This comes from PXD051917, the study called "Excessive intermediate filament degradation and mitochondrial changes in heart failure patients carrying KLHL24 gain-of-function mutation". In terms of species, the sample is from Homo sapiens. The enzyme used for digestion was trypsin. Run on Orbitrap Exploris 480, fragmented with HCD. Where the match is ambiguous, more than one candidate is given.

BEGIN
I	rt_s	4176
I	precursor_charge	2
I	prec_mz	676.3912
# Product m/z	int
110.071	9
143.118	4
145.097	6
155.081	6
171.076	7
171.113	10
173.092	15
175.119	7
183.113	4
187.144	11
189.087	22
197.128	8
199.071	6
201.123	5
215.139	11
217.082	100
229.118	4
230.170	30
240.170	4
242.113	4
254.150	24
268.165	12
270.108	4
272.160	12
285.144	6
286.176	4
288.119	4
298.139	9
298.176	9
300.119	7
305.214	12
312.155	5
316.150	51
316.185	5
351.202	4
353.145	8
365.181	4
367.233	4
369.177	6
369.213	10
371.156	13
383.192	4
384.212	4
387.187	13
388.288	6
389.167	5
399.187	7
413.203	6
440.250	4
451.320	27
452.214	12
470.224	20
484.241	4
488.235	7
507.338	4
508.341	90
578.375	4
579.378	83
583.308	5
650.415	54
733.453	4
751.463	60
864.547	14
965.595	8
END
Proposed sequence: SEVATLTAAGK[+304.2071] (99%)
Chemical formula: C52[13C]7H103N13[15N]2O20
Calculated mass: 1350.7679 Da
Precursor mass error: -0.1 ppm
Explained intensity: 80%
Bond coverage: 9 of 10
Organism: Homo sapiens
Measured neutral mass: 1350.768 Da
Residues the ladder does not order: S1-E2
Identified fragments: [(143.12, "int. VA-CO"), (145.10, "int. AT-CO"), (155.08, "int. AT-H2O"), (171.11, "int. VA"), (173.09, "int. AT"), (187.14, "int. TL-CO"), (189.09, "a2"), (197.13, "int. TL-H2O"), (199.07, "b2-H2O"), (201.12, "int. EV-CO"), (215.14, "int. TL"), (217.08, "b2"), (229.12, "int. EV"), (254.15, "int. VAT-H2O"), (268.17, "int. ATL-H2O"), (272.16, "int. VAT"), (286.18, "int. ATL"), (298.14, "b3-H2O"), (298.18, "int. TLT-H2O"), (305.21, "tag ion"), (316.15, "b3"), (316.19, "int. TLT"), (367.23, "y5-H2O^2"), (369.18, "b4-H2O"), (387.19, "b4"), (451.32, "y1"), (470.22, "b5-H2O"), (488.24, "b5"), (508.34, "y2"), (579.38, "y3"), (583.31, "b6-H2O"), (650.42, "y4"), (733.45, "y5-H2O"), (751.46, "y5"), (864.55, "y6"), (965.60, "y7")]